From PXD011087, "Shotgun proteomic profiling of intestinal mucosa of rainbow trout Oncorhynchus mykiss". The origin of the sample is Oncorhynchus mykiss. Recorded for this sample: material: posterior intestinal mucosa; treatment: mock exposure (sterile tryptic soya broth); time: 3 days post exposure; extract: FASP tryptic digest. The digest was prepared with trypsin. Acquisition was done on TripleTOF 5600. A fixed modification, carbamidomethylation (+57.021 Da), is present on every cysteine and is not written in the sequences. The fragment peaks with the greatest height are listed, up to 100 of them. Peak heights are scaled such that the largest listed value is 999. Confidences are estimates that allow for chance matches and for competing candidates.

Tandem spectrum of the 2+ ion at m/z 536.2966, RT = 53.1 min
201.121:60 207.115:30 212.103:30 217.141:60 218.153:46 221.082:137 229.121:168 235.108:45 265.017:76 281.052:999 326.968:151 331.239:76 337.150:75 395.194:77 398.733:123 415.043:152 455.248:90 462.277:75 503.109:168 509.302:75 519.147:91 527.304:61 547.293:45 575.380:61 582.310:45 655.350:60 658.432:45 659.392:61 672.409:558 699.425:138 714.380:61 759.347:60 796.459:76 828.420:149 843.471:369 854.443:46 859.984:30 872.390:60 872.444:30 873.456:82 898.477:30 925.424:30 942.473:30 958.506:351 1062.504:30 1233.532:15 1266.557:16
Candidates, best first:
1. LDGNPLMLAK (prob. 0.99)
Mods: none
Theoretical neutral mass: 1070.5794 Da
Protein: Mimecan (ognb, A0A060YRB5)
Location: 244-253
Protein's organism: Oncorhynchus mykiss
Residues whose order the peaks leave open: G3-N4, P5-L6, A9-K10
Matched peaks:
m/z 201.121: a2
m/z 218.153: y2
m/z 229.121: b2
m/z 331.239: y3
m/z 462.277: y4
m/z 672.409: y6
m/z 843.471: y8
m/z 854.443: b8
m/z 958.506: y9